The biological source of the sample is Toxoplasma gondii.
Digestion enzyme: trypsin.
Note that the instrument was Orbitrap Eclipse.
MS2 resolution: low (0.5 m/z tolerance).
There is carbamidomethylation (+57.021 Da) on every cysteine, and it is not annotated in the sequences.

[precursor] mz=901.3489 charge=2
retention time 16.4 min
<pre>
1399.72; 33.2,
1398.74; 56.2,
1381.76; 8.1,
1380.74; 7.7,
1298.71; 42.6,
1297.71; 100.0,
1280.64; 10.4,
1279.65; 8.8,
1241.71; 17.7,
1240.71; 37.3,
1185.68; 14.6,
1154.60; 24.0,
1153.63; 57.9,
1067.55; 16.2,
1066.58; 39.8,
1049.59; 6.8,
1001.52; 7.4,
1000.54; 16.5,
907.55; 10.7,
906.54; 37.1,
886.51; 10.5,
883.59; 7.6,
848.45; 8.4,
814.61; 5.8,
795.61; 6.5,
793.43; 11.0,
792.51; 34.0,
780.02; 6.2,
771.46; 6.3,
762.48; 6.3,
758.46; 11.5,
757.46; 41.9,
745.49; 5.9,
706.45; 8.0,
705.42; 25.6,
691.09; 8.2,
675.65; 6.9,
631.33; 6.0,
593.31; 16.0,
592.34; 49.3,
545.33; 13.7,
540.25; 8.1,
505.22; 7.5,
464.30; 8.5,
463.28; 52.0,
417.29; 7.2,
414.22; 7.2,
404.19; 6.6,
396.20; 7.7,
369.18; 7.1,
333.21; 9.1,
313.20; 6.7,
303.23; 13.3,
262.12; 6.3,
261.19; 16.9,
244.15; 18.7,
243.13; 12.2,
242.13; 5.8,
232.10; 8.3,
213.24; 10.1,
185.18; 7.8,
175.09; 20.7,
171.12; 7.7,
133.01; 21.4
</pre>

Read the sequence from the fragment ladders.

Precursor m/z = 901.3489, charge = 2+, neutral mass = 1800.683 Da.

y series | from C-terminus | start H2O + H+ (19.018):
y1 175.09: +156.07 = R
y2 303.23: +128.14 = K/Q
y3 463.28: +160.05 = C(+57.02)
y4 592.34: +129.06 = E
y5 705.42: +113.08 = L/I
y6 792.51: +87.09 = S
y7 906.54: +114.03 = N
y8 1066.58: +160.04 = C(+57.02)
y9 1153.63: +87.05 = S
y10 1240.71: +87.08 = S
y11 1297.71: +57.00 = G
y12 1398.74: +101.03 = T
Beyond the last y ion, up to the whole peptide (MH+): 402.95 = a gap, not read here

The b series is read from the N-terminus and starts from a proton (1.007):
b 244.15: +243.14 = possibly D + K/Q, or E + N, or G + W, or R + S (order not shown)
b 404.19: +160.04 = C(+57.02)
b 505.22: +101.03 = T

These steps get as far as {243.14}CTGSSCNSLEC(K/Q)R, leaving the gaps open. Each L may be isoleucine.

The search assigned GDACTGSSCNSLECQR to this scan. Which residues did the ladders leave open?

243.14 Da is GDA, whose residues add up to 243.086.
The peptide's calculated mass is 1800.683 Da.

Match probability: 0.99
Explained peaks: y11 at 1297.71; y9 at 1153.63; y12 at 1398.74; y3 at 463.28; y4 at 592.34; y11 iso1 at 1298.71; y8 at 1066.58; y10 at 1240.71; y7 at 906.54; y6 at 792.51; y12 iso1 at 1399.72; y5 at 705.42; y9 iso1 at 1154.60; y1 at 175.09; b3 at 244.15; y10 iso1 at 1241.71; y8 iso1 at 1067.55; y4 iso1 at 593.31; b6-NH3 at 545.33; y2 at 303.23; y6 iso1 at 793.43; y7 iso1 at 907.55; y11-NH3 at 1280.64; y11-H2O at 1279.65; y3 iso1 at 464.30; y12-H2O++ at 691.09; y12-NH3 at 1381.76; y5 iso1 at 706.45; y12-H2O at 1380.74; b5 at 505.22; y8-NH3 at 1049.59; b4 at 404.19; y13++ at 780.02; b7-H2O at 631.33